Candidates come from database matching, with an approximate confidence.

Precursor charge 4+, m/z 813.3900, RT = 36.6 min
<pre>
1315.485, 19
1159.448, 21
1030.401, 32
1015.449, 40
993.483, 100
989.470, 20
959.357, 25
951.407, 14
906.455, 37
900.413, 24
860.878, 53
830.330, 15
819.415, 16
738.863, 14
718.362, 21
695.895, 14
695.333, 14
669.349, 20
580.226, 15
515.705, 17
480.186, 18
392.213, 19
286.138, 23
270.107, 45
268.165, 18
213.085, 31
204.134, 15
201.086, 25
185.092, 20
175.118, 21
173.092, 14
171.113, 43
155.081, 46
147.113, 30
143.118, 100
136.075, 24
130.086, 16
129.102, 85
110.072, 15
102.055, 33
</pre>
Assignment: AVDPGLPSVKQEPPDPEEDKEENKDDSASK
ID confidence: low, 60%
Lower-ranked matches: anything else - low, 40%
Neutral mass: 3249.531 Da
Peak annotations:
<pre>
1315.485, 19 unassigned
1159.448, 21 unassigned
1030.401, 32 unassigned
1015.449, 40 y18^2+
993.483, 100 unassigned
989.470, 20 unassigned
959.357, 25 unassigned
951.407, 14 unassigned
906.455, 37 unassigned
900.413, 24 unassigned
860.878, 53 y15^2+
830.330, 15 unassigned
819.415, 16 unassigned
738.863, 14 unassigned
718.362, 21 unassigned
695.895, 14 unassigned
695.333, 14 unassigned
669.349, 20 unassigned
580.226, 15 unassigned
515.705, 17 unassigned
480.186, 18 unassigned
392.213, 19 y4
286.138, 23 b3
270.107, 45 int. DPG
268.165, 18 int. PGL
213.085, 31 unassigned
204.134, 15 unassigned
201.086, 25 unassigned
185.092, 20 unassigned
175.118, 21 unassigned
173.092, 14 unassigned
171.113, 43 b2
155.081, 46 unassigned
147.113, 30 y1
143.118, 100 a2
136.075, 24 unassigned
130.086, 16 y1-NH3
129.102, 85 y1-H2O
110.072, 15 unassigned
102.055, 33 Imm-E
</pre>

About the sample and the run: This sample is of Homo sapiens origin. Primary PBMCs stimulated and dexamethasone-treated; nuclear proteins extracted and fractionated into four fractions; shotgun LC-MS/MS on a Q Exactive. Enzymatic digestion was performed using trypsin. Fragmentation: HCD.